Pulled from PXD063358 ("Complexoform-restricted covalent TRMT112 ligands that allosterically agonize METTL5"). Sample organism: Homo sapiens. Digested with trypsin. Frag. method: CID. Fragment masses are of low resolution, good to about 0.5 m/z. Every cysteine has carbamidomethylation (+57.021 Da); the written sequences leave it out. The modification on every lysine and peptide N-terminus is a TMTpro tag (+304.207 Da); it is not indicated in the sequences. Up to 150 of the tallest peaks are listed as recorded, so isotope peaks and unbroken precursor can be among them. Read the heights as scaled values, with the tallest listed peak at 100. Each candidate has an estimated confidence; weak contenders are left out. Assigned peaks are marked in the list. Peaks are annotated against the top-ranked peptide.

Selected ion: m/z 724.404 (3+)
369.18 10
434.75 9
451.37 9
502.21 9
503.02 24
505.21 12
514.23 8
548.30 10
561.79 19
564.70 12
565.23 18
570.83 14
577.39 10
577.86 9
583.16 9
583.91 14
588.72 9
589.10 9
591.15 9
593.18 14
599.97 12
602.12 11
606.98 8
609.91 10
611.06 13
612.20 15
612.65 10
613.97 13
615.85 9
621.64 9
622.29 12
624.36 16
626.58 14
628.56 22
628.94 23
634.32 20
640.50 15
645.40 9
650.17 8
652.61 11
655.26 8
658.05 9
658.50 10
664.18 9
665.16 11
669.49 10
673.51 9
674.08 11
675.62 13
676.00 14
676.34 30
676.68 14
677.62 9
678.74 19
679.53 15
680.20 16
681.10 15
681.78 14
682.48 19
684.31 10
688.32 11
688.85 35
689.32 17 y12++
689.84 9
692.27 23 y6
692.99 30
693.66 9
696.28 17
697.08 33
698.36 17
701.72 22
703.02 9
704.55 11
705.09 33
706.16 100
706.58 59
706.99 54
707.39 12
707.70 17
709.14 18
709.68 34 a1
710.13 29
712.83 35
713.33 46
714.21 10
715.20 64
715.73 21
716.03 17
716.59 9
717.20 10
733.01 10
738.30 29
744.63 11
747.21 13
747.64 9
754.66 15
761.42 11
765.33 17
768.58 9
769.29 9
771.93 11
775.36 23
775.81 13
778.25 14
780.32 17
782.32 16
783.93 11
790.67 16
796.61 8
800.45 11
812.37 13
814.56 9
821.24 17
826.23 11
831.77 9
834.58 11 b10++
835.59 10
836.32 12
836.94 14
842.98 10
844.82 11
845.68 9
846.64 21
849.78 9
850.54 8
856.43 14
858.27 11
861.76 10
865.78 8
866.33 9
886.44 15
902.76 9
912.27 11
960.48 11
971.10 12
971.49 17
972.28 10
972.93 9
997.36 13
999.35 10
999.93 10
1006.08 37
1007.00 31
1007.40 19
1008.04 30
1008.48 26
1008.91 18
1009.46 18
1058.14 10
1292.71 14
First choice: KGSQITQQSTNQSR
Certainty: 90%
Could also be: nothing close
Modifications: only the fixed ones; Explained intensity: 4%; Bonds covered: 3 of 13; Protein match: Cyclin-dependent kinase 9 (CDK9, P50750); Order not fixed by the main ion series: K1-G2, S3-Q8, S9-T10, N11-R14